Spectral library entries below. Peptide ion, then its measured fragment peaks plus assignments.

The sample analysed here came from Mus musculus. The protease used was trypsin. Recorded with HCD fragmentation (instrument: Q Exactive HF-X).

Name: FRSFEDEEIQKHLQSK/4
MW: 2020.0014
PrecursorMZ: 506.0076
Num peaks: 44
147.11 22 y1
159.09 20
170.06 13
175.12 52
183.15 22
197.13 16
234.14 18 y2
245.08 14
249.16 45
255.64 33
258.16 18
287.15 19 b2-NH3
304.18 15 b2
319.11 21
331.22 15
362.20 15 y3
363.21 11 a3
391.21 21 b3
426.24 13 y7-NH3++
432.19 13
456.24 48
475.29 12 y4
487.23 15
491.30 14 y8++
538.28 50 b4
550.79 34
606.31 37
612.34 30 y5
614.82 62
619.84 100
701.32 42
707.86 31
740.44 13 y6
782.35 34 b6
814.41 27
815.40 9
837.42 7
868.50 9 y7
881.38 6
911.39 11 b7
912.45 4
981.58 3 y8
1040.42 3
1925.58 2
Reliability: 99%

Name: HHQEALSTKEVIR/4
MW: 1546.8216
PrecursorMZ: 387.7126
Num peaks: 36
110.07 33 Imm-H
129.10 100
136.08 34
147.11 29
157.13 24
175.12 48 y1
201.12 12 internal LS
242.15 24
258.10 19
266.62 16 b4++
275.13 38 b2
288.20 16 y2
302.13 14 b5++
318.19 16
385.17 15 b3-H2O
403.18 7 b3
416.75 12 y7++
429.22 6
447.23 5
498.30 7 y4-H2O
516.31 49 y4
546.30 13
574.33 19
589.28 7
591.29 8
603.26 16 b5
644.41 13 y5
656.35 4
657.33 11
674.36 9
716.34 3 b6
745.46 6 y6
785.38 3
803.38 1 b7
814.48 2 y7-H2O
832.49 9 y7
Reliability: 99%